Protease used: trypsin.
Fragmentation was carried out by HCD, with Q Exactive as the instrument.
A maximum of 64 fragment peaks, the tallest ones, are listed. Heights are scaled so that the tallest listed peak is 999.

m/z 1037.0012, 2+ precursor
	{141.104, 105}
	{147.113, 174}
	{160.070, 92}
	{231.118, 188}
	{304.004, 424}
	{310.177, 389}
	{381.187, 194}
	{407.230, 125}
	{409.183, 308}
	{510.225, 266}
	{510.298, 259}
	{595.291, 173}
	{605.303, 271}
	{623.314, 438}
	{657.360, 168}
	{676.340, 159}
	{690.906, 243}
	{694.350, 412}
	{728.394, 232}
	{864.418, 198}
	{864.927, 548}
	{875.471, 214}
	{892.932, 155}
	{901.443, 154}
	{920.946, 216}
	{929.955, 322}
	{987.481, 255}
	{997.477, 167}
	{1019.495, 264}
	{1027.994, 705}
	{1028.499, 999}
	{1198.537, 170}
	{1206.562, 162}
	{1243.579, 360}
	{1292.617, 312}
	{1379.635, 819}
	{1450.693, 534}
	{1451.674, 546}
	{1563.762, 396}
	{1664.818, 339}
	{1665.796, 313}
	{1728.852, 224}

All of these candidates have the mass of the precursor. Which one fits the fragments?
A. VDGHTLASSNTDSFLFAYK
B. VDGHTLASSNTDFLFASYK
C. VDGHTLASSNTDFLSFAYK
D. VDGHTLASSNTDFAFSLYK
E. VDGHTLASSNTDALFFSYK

Candidate D. Ion types: b and y; matched: 16 for A, 17 for B, 17 for C, 19 for D and 16 for E.

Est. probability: 99%
Annotated peaks:
* 147.113 = y(1)
* 310.177 = y(2)
* 381.187 = a(4)
* 409.183 = b(4)
* 510.225 = b(5)
* 510.298 = y(4)
* 605.303 = b(6)-H2O
* 623.314 = b(6)
* 657.360 = y(5)
* 676.340 = b(7)-H2O
* 694.350 = b(7)
* 728.394 = y(6)
* 875.471 = y(7)
* 892.932 = y(16)-NH3(2+)
* 901.443 = y(16)(2+)
* 920.946 = y(17)-H2O(2+)
* 929.955 = y(17)(2+)
* 987.481 = y(18)(2+)
* 1027.994 = prec-H2O(2+)
* 1028.499 = prec-NH3(2+)
* 1198.537 = b(12)
* 1292.617 = y(11)
* 1379.635 = y(12)
* 1450.693 = y(13)
* 1563.762 = y(14)
* 1664.818 = y(15)